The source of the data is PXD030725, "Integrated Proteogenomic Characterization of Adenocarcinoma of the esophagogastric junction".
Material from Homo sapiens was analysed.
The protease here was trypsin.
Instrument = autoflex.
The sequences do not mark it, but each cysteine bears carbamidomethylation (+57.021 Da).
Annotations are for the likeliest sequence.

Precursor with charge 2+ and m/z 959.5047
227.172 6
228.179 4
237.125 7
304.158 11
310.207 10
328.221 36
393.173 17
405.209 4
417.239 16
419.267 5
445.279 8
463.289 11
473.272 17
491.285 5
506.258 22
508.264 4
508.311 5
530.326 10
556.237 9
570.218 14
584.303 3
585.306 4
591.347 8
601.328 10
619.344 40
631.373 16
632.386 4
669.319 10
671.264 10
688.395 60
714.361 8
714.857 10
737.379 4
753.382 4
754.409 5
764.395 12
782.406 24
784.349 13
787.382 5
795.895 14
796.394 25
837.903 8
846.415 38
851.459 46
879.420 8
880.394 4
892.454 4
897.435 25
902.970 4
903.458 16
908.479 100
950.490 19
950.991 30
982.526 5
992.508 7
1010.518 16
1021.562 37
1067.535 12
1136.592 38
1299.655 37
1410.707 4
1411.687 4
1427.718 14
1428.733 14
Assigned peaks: y(2)+ 304.158, y(3)+ 417.239, y(4)+ 530.326, y(5)+ 631.373, y(6)+ 688.395, y(7)+ 851.459, y(8)+ 908.479, y(9)+ 1021.562, y(10)+ 1136.592, y(11)+ 1299.655, y(12)+ 1427.718, y(12)++ 714.361, y(13)++ 795.895, y(14)++ 846.415, b(2)+ 227.172, b(3)+ 328.221, b(4)+ 491.285, b(5)+ 619.344, b(6)+ 782.406, b(7)+ 897.435, b(8)+ 1010.518, b(9)+ 1067.535, y(13)-NH3++ 787.382, y(14)-NH3++ 837.903, b(3)-H2O+ 310.207, b(4)-H2O+ 473.272, b(5)-H2O+ 601.328, b(6)-H2O+ 764.395, b(7)-H2O+ 879.420, b(7)-NH3+ 880.394, b(8)-H2O+ 992.508, a(4)+ 463.289, a(5)+ 591.347, a(6)+ 754.409, a(8)+ 982.526, precursor-H2O++ 950.490, precursor-NH3++ 950.991, int. TYQ 393.173, int. LTYQ 506.258, int. TYQY 556.237, int. YQYD 570.218, y(12)++ isotope 714.857, y(13)++ isotope 796.394, y(12)+ isotope 1428.733
Best candidate: ILTYQYDLGYGTLLER
Confidence in the match: secure, 99%
Formula: C89H136N20O27
Monoisotopic mass: 1916.9884 Da
Error: +3.4 ppm
Termini: one end was not made by the enzyme
Residues the ladder does not order: E15-R16